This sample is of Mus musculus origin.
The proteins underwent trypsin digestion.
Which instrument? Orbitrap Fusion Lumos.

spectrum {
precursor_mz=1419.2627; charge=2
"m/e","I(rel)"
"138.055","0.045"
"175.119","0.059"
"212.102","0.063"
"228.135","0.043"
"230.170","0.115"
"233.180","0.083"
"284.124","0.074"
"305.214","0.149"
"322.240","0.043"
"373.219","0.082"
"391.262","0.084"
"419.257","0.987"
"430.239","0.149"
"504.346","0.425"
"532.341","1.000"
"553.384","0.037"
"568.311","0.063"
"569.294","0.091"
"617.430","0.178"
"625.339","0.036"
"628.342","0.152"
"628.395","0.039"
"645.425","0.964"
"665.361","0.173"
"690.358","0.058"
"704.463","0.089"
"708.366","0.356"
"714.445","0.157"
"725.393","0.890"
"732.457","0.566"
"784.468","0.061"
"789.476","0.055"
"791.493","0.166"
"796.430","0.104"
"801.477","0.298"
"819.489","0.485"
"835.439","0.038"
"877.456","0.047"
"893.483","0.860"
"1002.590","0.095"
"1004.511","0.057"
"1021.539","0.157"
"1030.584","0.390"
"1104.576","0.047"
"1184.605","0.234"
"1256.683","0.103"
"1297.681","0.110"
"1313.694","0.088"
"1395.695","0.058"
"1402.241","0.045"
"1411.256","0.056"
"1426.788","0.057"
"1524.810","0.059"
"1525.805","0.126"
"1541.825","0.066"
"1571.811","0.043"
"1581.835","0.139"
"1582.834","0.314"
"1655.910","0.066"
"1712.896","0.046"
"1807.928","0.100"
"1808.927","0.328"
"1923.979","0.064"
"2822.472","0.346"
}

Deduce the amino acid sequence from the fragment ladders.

Precursor m/z 1419.2627, charge 2+, neutral mass 2836.511 Da.

For the y series, read from the C-terminus and start from water plus a proton (19.018):
y1 175.119: +156.101 = R
y3 373.219: +198.100 = a gap that fits P + T (order open)
y4 430.239: +57.020 = G
y6 628.342: +198.103 = a gap that fits P + T (order open)
y7 725.393: +97.051 = P
y8 796.430: +71.037 = A
y9 893.483: +97.053 = P
y10 1021.539: +128.056 = Q
y11 1184.605: +163.066 = Y
y12 1297.681: +113.076 = L/I
y14 1524.810: +227.129 = a gap that fits A + R, or L/I + N, or Q + V (order open)
y15 1581.835: +57.025 = G
y17 1807.928: +226.093 = a gap that fits E + P (order open)
The last y ion falls 1029.59 short of MH+, which corresponds to a gap that this step does not resolve

Start at 1.007 (a proton) and follow the b series from the N-terminus:
b1 419.257: +418.250 = N with the terminal +304.21
b2 532.341: +113.084 = L/I
b3 645.425: +113.084 = L/I
b4 732.457: +87.032 = S
b5 819.489: +87.032 = S
b7 1030.584: +211.095 = a gap that fits N + P (order open)
b9 1256.683: +226.099 = a gap that fits E + P (order open)
b10 1313.694: +57.011 = G
b11 1426.788: +113.094 = L/I

From b 1426.788, y 1297.681 and the neutral mass: 114.06 = N

Result: [TMTpro]-NLLSS[211.095 Da][226.099 Da]GLNLYQPAP[198.103 Da]G[198.100 Da]R, incomplete where a mass is shown. L is written for L/I.

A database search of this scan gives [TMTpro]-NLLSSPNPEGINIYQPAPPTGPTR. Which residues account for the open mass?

Gap 211.095 -> PN (211.096)
Gap 226.099 -> PE (226.095)
Gap 198.103 -> PT (198.100)
Gap 198.100 -> PT (198.100)
The peptide's calculated mass is 2836.504 Da.

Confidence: 0.99
Fragment matches: {"y1": 175.119, "int. PN": 212.102, "int. IN": 228.135, "int. PEG": 284.124, "whole tag": 305.214, "y3": 373.219, "a1": 391.262, "b1": 419.257, "y4": 430.239, "a2": 504.346, "b2": 532.341, "a3": 617.430, "y6": 628.342, "b3-NH3": 628.395, "b3": 645.425, "a4": 704.463, "y7-NH3": 708.366, "b4-H2O": 714.445, "y7": 725.393, "b4": 732.457, "a5": 791.493, "y8": 796.430, "b5-H2O": 801.477, "b5": 819.489, "y9": 893.483, "a7": 1002.590, "y10-NH3": 1004.511, "y10": 1021.539, "b7": 1030.584, "y11": 1184.605, "b9": 1256.683, "y12": 1297.681, "b10": 1313.694, "b11": 1426.788, "y14": 1524.810, "y15": 1581.835, "y17": 1807.928}